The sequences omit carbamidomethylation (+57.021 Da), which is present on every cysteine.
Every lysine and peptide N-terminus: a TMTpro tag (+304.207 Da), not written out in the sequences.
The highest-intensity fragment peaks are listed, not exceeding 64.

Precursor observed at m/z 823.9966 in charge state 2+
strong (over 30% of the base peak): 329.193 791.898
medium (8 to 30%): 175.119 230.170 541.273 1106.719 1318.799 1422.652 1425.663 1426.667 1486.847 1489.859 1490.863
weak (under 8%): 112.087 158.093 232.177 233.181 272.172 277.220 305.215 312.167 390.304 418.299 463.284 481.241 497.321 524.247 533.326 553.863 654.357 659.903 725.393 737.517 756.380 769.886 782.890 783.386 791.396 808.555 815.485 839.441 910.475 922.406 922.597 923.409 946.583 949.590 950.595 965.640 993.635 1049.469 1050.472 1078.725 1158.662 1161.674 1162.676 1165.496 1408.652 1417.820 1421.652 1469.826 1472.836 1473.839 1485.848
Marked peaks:
* 175.119 = y1
* 272.172 = y2
* 329.193 = y3
* 541.273 = y5
* 654.357 = y6
* 725.393 = y7
* 839.441 = y8
* 910.475 = y9
* 737.517 = b1
* 808.555 = b2
* 922.597 = b3
* 993.635 = b4
* 1106.719 = b5
* 553.863 = b5 2+
* 1318.799 = b7
* 659.903 = b7 2+
* 158.093 = y1-NH3
* 312.167 = y3-NH3
* 524.247 = y5-NH3
* 965.640 = a4
* 1078.725 = a5
* 815.485 = p-NH3 2+
* 112.087 = R-NH3 immonium
* 305.215 = tag ion
ID: KANAIPDGPR
Confidence in the match: 0.99
Close rivals: none close
Modified residues: only the fixed ones
Calculated mass: 1645.9761 Da
Precursor mass error: +1.6 ppm
Share of listed intensity explained: 49%
Bond coverage: 8 of 9
Protein's organism: Homo sapiens
Measured neutral mass: 1645.979 Da

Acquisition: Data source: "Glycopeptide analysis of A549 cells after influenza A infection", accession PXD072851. The proteins were cleaved with trypsin. For these spectra the fragmentation method was HCD.